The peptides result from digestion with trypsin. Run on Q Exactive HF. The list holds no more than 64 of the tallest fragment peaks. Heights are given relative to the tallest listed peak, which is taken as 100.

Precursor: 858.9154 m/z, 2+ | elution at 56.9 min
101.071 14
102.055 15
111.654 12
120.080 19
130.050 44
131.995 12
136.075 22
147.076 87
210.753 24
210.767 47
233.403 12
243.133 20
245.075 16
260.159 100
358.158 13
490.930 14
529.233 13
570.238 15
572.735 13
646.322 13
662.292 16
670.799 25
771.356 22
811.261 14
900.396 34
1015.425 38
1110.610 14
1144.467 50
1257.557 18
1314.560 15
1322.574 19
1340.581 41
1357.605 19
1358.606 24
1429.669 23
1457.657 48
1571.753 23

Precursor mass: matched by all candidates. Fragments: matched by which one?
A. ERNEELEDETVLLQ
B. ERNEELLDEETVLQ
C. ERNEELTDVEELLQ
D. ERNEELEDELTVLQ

D, namely ERNEELEDELTVLQ.

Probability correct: 98%
Annotated peaks: 101.07 [Imm-Q] | 102.06 [a_1] | 130.05 [y_1-NH3] | 147.08 [y_1] | 243.13 [y_2-NH3] | 245.08 [ED internal] | 260.16 [y_2] | 358.16 [LED internal] | 529.23 [b_4] | 572.74 [b_9++] | 670.80 [b_11-H2O++] | 771.36 [b_6] | 900.40 [b_7] | 1015.43 [b_8] | 1144.47 [b_9] | 1257.56 [b_10] | 1340.58 [b_11-H2O] | 1358.61 [b_11] | 1429.67 [a_12] | 1457.66 [b_12]